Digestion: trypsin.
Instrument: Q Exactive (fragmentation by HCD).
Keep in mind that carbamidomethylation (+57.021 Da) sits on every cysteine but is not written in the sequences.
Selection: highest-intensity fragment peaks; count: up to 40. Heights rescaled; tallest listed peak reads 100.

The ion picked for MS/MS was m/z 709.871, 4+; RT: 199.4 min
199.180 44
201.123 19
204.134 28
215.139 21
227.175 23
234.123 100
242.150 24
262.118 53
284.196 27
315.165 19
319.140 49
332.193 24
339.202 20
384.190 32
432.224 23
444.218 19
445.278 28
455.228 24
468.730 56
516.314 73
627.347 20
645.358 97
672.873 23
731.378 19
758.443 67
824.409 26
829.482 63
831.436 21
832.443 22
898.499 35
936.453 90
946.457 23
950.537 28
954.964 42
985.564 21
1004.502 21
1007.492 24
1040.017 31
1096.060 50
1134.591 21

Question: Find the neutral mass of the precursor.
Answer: 2835.455 Da [(m/z − 1.00728) × 4].

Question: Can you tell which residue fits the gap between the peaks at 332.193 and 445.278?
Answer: The gap amounts to 113.085; the matching residue is leucine or isoleucine (L/I) at residue mass 113.084.

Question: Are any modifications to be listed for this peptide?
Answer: Yes, it has deamidation on Q21.

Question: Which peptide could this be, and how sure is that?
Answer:
#1 NFGLLTPIEQHHAETYGVALQ[Deamidated]ALQGK	confident, 99%

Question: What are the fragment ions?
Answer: 199.180 [LL-28 internal], 204.134 [y(2)], 215.139 [LT internal], 227.175 [LL internal], 234.123 [a(2)], 242.150 [LQ internal], 262.118 [b(2)], 284.196 [GLL internal], 315.165 [y(3)-17], 319.140 [b(3)], 332.193 [y(3)], 432.224 [b(4)], 445.278 [y(4)], 516.314 [y(5)], 645.358 [y(6)], 731.378 [b(20)(3+)], 758.443 [y(7)], 829.482 [y(8)], 946.457 [b(17)-17(2+)], 954.964 [b(17)(2+)], 985.564 [y(10)], 1004.502 [b(18)(2+)], 1040.017 [b(19)(2+)], 1096.060 [y(20)(2+)]

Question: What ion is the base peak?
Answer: The ion observed at m/z 234.123 is a(2). It represents the first 2 residues (NF), charge 1+, minus CO.